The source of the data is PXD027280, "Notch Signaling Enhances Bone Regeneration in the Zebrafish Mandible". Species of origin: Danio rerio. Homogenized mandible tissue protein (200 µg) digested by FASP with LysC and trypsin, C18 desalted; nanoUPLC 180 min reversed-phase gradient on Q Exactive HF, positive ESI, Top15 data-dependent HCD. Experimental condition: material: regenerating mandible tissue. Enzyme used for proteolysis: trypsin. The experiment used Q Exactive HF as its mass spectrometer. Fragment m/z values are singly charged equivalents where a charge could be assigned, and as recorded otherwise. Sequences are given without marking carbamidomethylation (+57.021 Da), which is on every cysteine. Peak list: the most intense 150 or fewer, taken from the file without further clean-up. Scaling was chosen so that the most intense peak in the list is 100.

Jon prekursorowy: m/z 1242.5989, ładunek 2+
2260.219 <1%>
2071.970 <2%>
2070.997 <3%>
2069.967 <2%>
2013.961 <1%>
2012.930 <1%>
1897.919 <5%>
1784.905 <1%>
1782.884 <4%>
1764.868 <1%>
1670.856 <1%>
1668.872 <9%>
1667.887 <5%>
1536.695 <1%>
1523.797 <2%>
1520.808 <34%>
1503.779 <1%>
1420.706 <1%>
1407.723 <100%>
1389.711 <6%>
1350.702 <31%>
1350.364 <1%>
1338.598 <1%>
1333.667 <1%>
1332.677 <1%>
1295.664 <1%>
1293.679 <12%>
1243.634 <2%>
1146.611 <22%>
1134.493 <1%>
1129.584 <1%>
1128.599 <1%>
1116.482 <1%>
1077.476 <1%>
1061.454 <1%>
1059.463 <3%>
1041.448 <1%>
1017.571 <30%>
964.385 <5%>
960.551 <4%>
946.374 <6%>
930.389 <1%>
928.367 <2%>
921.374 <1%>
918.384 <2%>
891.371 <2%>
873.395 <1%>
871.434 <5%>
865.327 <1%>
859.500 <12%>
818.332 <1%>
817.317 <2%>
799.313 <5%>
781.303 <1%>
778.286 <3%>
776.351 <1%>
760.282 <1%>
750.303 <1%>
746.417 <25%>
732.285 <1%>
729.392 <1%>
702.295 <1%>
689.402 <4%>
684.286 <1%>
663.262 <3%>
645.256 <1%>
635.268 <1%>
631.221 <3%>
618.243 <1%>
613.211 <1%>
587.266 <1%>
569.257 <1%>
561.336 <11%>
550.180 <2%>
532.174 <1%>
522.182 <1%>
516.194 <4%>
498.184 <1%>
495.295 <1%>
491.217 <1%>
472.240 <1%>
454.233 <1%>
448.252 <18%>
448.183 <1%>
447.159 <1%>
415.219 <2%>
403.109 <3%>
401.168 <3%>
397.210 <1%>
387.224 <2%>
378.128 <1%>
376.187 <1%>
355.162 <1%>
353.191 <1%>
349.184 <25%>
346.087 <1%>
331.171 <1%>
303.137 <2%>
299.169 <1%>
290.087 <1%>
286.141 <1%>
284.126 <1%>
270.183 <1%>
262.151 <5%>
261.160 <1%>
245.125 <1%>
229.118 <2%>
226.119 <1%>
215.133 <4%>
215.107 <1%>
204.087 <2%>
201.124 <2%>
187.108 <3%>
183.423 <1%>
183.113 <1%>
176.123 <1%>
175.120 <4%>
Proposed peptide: SVDLGDDDFLGGFEGTLGQIVSSR (prob. 0.99)
Molecular formula: C107H166N28O40
Cleavages seen: 21 of 23
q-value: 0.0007
Protein match: Copine-3 (cpne1, A0A8M2BH47)
Taxon: Danio rerio
Neutral mass: 2483.183 Da
Residues whose order the peaks leave open: S1-V2, D3-L4
Labelled peaks:
- 1407.723: y14+
- 1520.808: y15+
- 1350.702: y13+
- 1017.571: y10+
- 349.184: y3+
- 746.417: y7+
- 1146.611: y11+
- 448.252: y4+
- 859.500: y8+
- 1293.679: y12+
- 561.336: y5+
- 946.374: b9-H2O+
- 1389.711: y14-H2O+
- 1667.887: y16+
- 1897.919: y18+
- 262.151: y2+
- 964.385: b9+
- 799.313: b8-H2O+
- 175.120: y1+
- 960.551: y9+
- 689.402: y6+
- 401.168: internal DLGD
- 187.108: b2+
- 1059.463: b10-H2O+
- 403.109: internal GDDD
- 201.124: internal DL-CO
- 2069.967: y20+
- 817.317: b8+
- 387.224: a4+
- 229.118: internal DL
- 415.219: b4+
- 569.257: b6-H2O+
- 684.286: b7-H2O+
- 397.210: b4-H2O+
- 378.128: internal DDF
- 1128.599: y11-H2O+
- 286.141: internal DLG
- 1129.584: y11-NH3+
- 472.240: b5+
- 1333.667: y13-NH3+
- 1503.779: y15-NH3+
- 261.160: internal FL
- 702.295: b7+
- 376.187: internal DFL
- 1134.493: b11+
- 1338.598: b13+
- 587.266: b6+
- 331.171: y3-H2O+
- 284.126: b3-H2O+
- 491.217: internal DDFL
- 1077.476: b10+
- 1116.482: b11-H2O+
- 346.087: internal DDD
- 729.392: y7-NH3+
- 454.233: b5-H2O+
- 299.169: internal LGQ
- 245.125: y2-NH3+
- 176.123: y1+ isotope